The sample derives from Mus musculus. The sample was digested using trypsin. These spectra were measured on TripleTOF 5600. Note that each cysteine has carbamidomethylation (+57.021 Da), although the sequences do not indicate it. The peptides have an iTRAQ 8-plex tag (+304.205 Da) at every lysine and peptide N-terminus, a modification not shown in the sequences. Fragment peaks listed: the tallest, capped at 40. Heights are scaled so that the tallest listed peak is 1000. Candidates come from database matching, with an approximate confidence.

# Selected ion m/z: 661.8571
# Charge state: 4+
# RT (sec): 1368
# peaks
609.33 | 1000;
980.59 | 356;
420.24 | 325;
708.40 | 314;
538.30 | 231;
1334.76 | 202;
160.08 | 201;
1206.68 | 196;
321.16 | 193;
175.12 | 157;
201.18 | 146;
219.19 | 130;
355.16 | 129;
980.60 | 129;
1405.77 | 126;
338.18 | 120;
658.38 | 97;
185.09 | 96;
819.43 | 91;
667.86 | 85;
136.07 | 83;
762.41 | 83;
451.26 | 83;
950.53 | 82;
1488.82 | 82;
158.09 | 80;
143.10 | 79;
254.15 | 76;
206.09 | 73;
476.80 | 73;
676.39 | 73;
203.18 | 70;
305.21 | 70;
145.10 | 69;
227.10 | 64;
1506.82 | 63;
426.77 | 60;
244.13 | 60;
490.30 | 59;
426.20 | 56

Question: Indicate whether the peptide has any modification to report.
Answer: No, nothing to report.

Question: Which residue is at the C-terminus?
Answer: Residue: arginine (R).

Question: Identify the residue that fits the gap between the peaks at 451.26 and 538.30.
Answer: gap=87.04; residue=serine (S); residue mass=87.03

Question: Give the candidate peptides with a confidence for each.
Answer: DKQPEQATTSNQVASLYR, probability 99%

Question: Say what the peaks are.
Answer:
- 158.09: y1-NH3
- 305.21: tag ion
- 321.16: y2-NH3
- 338.18: y2
- 355.16: internal QPE
- 420.24: b1
- 426.20: internal PEQA
- 426.77: b2^2+
- 451.26: y3
- 538.30: y4
- 609.33: y5
- 708.40: y6
- 819.43: y7-NH3
- 980.60: b3
- 1206.68: b5
- 1334.76: b6
- 1405.77: b7
- 1488.82: b8-H2O
- 1506.82: b8

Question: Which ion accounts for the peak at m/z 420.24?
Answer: m/z 420.24 is identified as b1, representing the first residue (D), charge 1+.

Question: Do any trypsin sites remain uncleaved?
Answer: 1, after K2.